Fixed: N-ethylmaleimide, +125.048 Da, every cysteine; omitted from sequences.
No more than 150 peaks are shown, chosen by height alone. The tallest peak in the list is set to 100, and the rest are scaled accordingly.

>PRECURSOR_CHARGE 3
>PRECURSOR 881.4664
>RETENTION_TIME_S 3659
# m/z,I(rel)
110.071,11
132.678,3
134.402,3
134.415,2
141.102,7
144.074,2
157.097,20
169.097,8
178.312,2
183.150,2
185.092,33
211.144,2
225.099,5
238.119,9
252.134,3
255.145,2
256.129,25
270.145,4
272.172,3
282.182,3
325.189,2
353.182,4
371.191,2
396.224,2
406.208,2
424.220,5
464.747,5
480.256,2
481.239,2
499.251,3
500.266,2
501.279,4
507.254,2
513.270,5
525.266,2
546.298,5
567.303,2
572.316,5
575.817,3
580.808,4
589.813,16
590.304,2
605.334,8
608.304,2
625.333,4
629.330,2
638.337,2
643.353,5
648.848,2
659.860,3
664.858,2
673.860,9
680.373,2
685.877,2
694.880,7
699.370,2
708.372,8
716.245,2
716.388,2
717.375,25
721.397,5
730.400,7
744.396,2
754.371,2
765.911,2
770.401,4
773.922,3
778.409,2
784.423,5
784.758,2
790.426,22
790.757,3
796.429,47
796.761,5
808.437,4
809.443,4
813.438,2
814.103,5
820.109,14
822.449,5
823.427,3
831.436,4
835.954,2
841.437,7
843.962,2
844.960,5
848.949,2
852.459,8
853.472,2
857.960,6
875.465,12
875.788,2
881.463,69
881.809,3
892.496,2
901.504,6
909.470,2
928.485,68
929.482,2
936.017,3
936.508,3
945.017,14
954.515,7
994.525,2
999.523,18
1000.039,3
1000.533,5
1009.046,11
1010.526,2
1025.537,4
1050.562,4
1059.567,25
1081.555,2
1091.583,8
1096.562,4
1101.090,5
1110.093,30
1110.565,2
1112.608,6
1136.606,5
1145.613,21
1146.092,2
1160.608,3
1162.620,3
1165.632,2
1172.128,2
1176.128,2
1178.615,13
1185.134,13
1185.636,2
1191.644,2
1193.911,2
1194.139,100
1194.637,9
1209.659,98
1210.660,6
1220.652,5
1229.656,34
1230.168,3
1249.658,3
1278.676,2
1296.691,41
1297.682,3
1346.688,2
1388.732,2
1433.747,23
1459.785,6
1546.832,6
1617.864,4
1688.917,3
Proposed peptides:
1. SPAPATTQSLAALHSPLAPSTAAGATPR, 0.99
PTMs: none | Formula: C114H188N34O38 | Monoisotopic mass: 2641.3824 Da | Error: -1.9 ppm | Intensity explained: 76% | Bonds covered: 24 of 27 | Neutral mass: 2641.377 Da
Ions assigned: 110.071 [imm H], 141.102 [int PA-CO], 157.097 [a2], 169.097 [int PA], 183.150 [int PL-CO], 185.092 [b2], 211.144 [int PL], 225.099 [int HS], 238.119 [b3-H2O], 252.134 [int PAT-H2O], 255.145 [y2-NH3], 256.129 [b3], 270.145 [int PAT], 272.172 [y2], 282.182 [int PLA], 325.189 [a4], 353.182 [b4], 371.191 [int PATT], 396.224 [a5], 406.208 [b5-H2O], 424.220 [b5], 464.747 [y10 2+], 499.251 [int PATTQ], 500.266 [y11 2+], 501.279 [y5], 507.254 [b6-H2O], 525.266 [b6], 572.316 [y6], 605.334 [y13 2+], 608.304 [b7-H2O], 643.353 [y7], 648.848 [y14 2+], 664.858 [b14-H2O 2+], 673.860 [b14 2+], 708.372 [b15-H2O 2+], 717.375 [b15 2+], 744.396 [y8], 754.371 [b8], 773.922 [y16 2+], 796.429 [y25 3+], 796.761 [y25 3+ iso1], 820.109 [y26 3+], 822.449 [b17 2+], 831.436 [y9], 835.954 [y18-H2O 2+], 844.960 [y18 2+], 848.949 [b18-H2O 2+], 852.459 [y27 3+], 857.960 [b18 2+], 875.465 [precursor-H2O 3+], 875.788 [precursor-NH3 3+], 892.496 [y19-H2O 2+], 901.504 [y19 2+], 928.485 [y10], 929.482 [y10 iso1], 936.017 [y20-H2O 2+], 945.017 [y20 2+], 999.523 [y11], 1000.039 [y21-H2O 2+], 1000.533 [y21-H2O 2+ iso1], 1009.046 [y21 2+], 1025.537 [b11], 1050.562 [y22-H2O 2+], 1059.567 [y22 2+], 1096.562 [b12], 1101.090 [y23-H2O 2+], 1110.093 [y23 2+], 1112.608 [y12], 1136.606 [y24-H2O 2+], 1145.613 [y24 2+], 1185.134 [y25-H2O 2+], 1185.636 [y25-H2O 2+ iso1], 1191.644 [b13-H2O], 1194.139 [y25 2+], 1194.637 [y25 2+ iso1], 1209.659 [b13], 1210.660 [b13 iso1], 1220.652 [y26-H2O 2+], 1229.656 [y26 2+], 1230.168 [y26 2+ iso1], 1278.676 [y14-H2O], 1296.691 [y14], 1433.747 [b15], 1546.832 [y16], 1617.864 [y17], 1688.917 [y18]

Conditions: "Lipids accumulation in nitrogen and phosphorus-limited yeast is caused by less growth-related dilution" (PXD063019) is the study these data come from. Organisms in this study: Yarrowia lipolytica and Rhodotorula toruloides. Sample details: strain: IFO0880; material: cells; method: label-free data-dependent acquisition, Orbitrap Fusion Lumos. The protease here was trypsin. Frag. method: HCD.